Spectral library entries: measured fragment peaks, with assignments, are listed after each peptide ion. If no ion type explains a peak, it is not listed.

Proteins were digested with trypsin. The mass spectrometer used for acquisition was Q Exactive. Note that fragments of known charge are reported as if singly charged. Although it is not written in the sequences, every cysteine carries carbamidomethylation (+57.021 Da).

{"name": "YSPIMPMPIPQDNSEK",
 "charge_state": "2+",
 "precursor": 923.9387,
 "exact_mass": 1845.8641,
 "peaks": [[1255.600, 3274, "b11"], [1158.526, 489, "y10"], [1027.493, 3821, "y9"], [817.364, 10000, "y7"], [800.331, 540, "y7-NH3"], [693.818, 593, "y12++"], [628.299, 319, "y11++"], [592.268, 1098, "b5"], [564.279, 518, "a5"], [477.228, 803, "y4"], [461.237, 2622, "b4"], [443.229, 364, "b4-H2O"], [439.237, 432, "PIMP internal"], [433.245, 1953, "a4"], [429.215, 880, "SPIM internal"], [360.141, 615, "MPM internal"], [348.155, 747, "b3"], [342.184, 1803, "PIM internal"], [330.143, 1572, "b3-H2O"], [298.175, 1855, "SPI internal"], [280.165, 759, "SPI-H2O internal"], [251.101, 486, "b2"], [223.108, 605, "a2"], [147.113, 996, "y1"], [136.075, 1909, "Imm-Y"], [130.086, 643, "y1-NH3"], [129.102, 1142, "y1-H2O"], [104.053, 1523, "Imm-M"]]}
Confidence: confident, 99%

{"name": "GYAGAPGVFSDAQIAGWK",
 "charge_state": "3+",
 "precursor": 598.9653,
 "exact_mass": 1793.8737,
 "peaks": [[1122.544, 1714, "y10"], [975.484, 1448, "y9"], [888.460, 884, "y8"], [773.426, 1155, "y7"], [702.382, 521, "y6"], [685.361, 428, "y6-NH3"], [673.322, 947, "b8"], [603.274, 931, "PGVFSD internal"], [574.333, 1104, "y5"], [461.249, 3281, "y4"], [420.182, 811, "b5"], [401.219, 446, "PGVF internal"], [392.189, 1388, "a5"], [390.213, 2280, "y3"], [333.192, 1088, "y2"], [254.149, 2598, "PGV internal"], [244.108, 385, "GW internal"], [242.149, 434, "QI internal"], [235.106, 539, "YA internal"], [221.091, 2627, "b2"], [207.112, 1016, "YA-CO internal"], [203.065, 415, "SD internal"], [200.103, 755, "AQ internal"], [193.097, 7832, "a2"], [172.107, 923, "AQ-CO internal"], [169.097, 350, "AP internal"], [159.091, 2896, "Imm-W"], [155.081, 3608, "PG internal"], [147.112, 2556, "y1"], [136.075, 7017, "Imm-Y"], [130.086, 1777, "y1-NH3"], [129.102, 2515, "y1-H2O"], [129.065, 599, "AG internal"], [127.086, 396, "PG-CO internal"], [120.081, 10000, "Imm-F"], [101.071, 741, "Imm-Q"]]}
Confidence: confident, 99%

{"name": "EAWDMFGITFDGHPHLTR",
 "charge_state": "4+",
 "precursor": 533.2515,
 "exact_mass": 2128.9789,
 "peaks": [[1350.679, 766, "y12"], [1180.584, 3398, "y10"], [1079.541, 2136, "y9"], [932.464, 3142, "y8"], [817.439, 1968, "y7"], [666.840, 321, "y12-H2O++"], [623.360, 10000, "y5"], [526.307, 792, "y4"], [484.180, 1533, "b4-H2O"], [457.179, 288, "FDGH internal"], [389.249, 757, "y3"], [373.147, 272, "AWD internal"], [369.156, 294, "b3-H2O"], [310.113, 531, "DGH internal"], [302.113, 888, "WD internal"], [276.168, 326, "y2"], [249.122, 300, "TF internal"], [247.074, 498, "DM internal"], [235.118, 1110, "HP internal"], [221.128, 2167, "TF-CO internal"], [219.079, 574, "DM-CO internal"], [215.138, 299, "IT internal"], [205.097, 294, "FG internal"], [201.086, 306, "b2"], [197.128, 268, "IT-H2O internal"], [195.087, 1024, "GH internal"], [183.076, 413, "b2-H2O"], [175.119, 1302, "y1"], [173.092, 544, "a2"], [171.112, 304, "GI internal"], [167.093, 582, "GH-CO internal"], [159.091, 3445, "Imm-W"], [143.117, 988, "GI-CO internal"], [120.081, 6597, "Imm-F"], [110.071, 2788, "Imm-H"], [104.053, 339, "Imm-M"]]}
Confidence: confident, 99%

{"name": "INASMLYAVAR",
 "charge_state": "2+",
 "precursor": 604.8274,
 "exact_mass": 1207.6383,
 "peaks": [[1095.557, 3984, "y10"], [981.515, 10000, "y9"], [910.479, 8169, "y8"], [823.449, 6074, "y7"], [692.407, 7490, "y6"], [579.324, 7808, "y5"], [500.215, 459, "b5-NH3"], [416.259, 3069, "y4"], [386.199, 528, "b4"], [369.176, 440, "b4-NH3"], [368.191, 561, "b4-H2O"], [348.191, 674, "LYA internal"], [299.171, 2346, "b3"], [277.154, 746, "LY internal"], [246.156, 1526, "y2"], [245.130, 681, "ML internal"], [242.150, 1759, "AVA internal"], [235.108, 799, "YA internal"], [228.134, 9424, "b2"], [219.079, 697, "SM internal"], [217.136, 500, "ML-CO internal"], [211.107, 2585, "b2-NH3"], [200.140, 1219, "a2"], [186.087, 1851, "NA internal"], [175.119, 5220, "y1"], [171.113, 884, "AV internal"], [159.077, 467, "AS internal"], [158.092, 2607, "y1-NH3"], [143.118, 819, "AV-CO internal"], [141.066, 445, "AS-H2O internal"], [136.075, 3188, "Imm-Y"], [104.053, 1214, "Imm-M"]]}
Confidence: confident, 99%